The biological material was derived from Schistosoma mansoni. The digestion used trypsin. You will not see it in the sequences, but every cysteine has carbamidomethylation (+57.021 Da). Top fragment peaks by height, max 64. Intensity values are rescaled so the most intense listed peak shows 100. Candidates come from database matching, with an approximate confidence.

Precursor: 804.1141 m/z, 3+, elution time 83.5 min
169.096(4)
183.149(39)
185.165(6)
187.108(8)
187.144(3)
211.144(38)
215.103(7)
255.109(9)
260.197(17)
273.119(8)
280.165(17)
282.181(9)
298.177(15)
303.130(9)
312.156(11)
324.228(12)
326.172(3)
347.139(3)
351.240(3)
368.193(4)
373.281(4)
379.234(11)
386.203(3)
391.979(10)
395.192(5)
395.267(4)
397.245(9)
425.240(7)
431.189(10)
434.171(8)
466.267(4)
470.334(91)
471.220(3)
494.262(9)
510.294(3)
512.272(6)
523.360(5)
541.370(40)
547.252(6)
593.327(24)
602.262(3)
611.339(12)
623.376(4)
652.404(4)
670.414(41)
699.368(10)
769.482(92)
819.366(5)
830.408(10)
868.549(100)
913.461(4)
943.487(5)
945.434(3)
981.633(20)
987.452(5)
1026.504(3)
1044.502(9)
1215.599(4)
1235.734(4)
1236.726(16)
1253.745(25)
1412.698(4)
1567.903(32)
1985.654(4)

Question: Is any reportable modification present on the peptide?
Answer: None to report.

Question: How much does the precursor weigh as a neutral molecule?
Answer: 2409.320 Da, obtained as 3 × (m/z − 1.00728).

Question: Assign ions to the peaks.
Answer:
int(AP): 169.096
int(PL-CO): 183.149
a(2): 187.108
y(3)++: 187.144
int(PL): 211.144
b(2): 215.103
int(GNT-H2O): 255.109
y(2): 260.197
int(GNT): 273.119
int(PLS-H2O): 280.165
int(APL): 282.181
int(PLS): 298.177
int(SSQ): 303.130
b(3): 312.156
int(PLL): 324.228
int(DPL): 326.172
int(SQM): 347.139
y(3): 373.281
int(IGNT): 386.203
int(APLL): 395.267
a(4): 397.245
b(4): 425.240
int(SSQM): 434.171
y(4): 470.334
b(5)-H2O: 494.262
b(5): 512.272
y(5): 541.370
b(6)-H2O: 593.327
b(6): 611.339
y(6)-H2O: 652.404
y(6): 670.414
y(7): 769.482
y(8): 868.549
b(9): 913.461
y(9): 981.633
b(10): 1044.502
y(12)-H2O: 1235.734
y(12)-NH3: 1236.726
y(12): 1253.745

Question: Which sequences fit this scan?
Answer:
1) VDPLSVSSQMIGNTLVVEAPLLK: near certain

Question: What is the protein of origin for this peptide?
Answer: SHSP domain-containing protein (A0A5K4F2Q3), residues 326 to 348.

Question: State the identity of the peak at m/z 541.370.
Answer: m/z 541.370: y(5), the last 5 residues (APLLK), charge 1+.